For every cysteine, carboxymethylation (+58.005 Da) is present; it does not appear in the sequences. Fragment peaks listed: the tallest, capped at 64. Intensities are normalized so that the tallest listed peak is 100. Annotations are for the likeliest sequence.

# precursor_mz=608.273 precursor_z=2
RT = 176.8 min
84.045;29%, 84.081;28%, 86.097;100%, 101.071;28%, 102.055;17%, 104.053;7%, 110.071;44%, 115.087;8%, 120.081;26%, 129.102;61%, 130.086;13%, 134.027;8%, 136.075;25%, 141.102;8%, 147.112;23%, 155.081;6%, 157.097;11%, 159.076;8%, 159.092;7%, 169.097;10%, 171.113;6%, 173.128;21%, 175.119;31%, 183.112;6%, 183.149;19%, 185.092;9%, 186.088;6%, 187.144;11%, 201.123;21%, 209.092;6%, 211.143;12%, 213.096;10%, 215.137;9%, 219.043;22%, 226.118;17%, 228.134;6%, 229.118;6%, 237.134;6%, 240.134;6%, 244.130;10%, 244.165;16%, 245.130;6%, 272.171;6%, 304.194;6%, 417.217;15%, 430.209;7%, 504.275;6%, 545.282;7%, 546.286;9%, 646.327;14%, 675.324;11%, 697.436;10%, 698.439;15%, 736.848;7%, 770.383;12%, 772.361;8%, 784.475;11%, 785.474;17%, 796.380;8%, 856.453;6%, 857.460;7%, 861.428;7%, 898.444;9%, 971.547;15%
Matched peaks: 84.045 Imm-Q-NH3 | 101.071 Imm-Q | 120.081 Imm-F | 134.027 a1+ | 136.075 Imm-Y | 175.119 y1+ | 219.043 b2+ | 272.171 y2+ | 770.383 y6+ | 898.444 y7+
Potential peptides:
1) CGVQSFYTPR [highly likely]
Mods: only the fixed ones
Chemical formula: C53H78N14O17S
Cleavages seen: 5 of 9
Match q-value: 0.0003
Stretches of unproven order: C1-G2, S5-T8

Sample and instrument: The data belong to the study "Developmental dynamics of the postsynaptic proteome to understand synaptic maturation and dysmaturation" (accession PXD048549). Species in the dataset: Callithrix jacchus and Mus musculus. Sample conditions: health: normal; time: adult; extract: postsynaptic density fraction. Proteins were subjected to digestion with trypsin. Peptides were fragmented with HCD and the spectra were recorded on Q Exactive HF-X.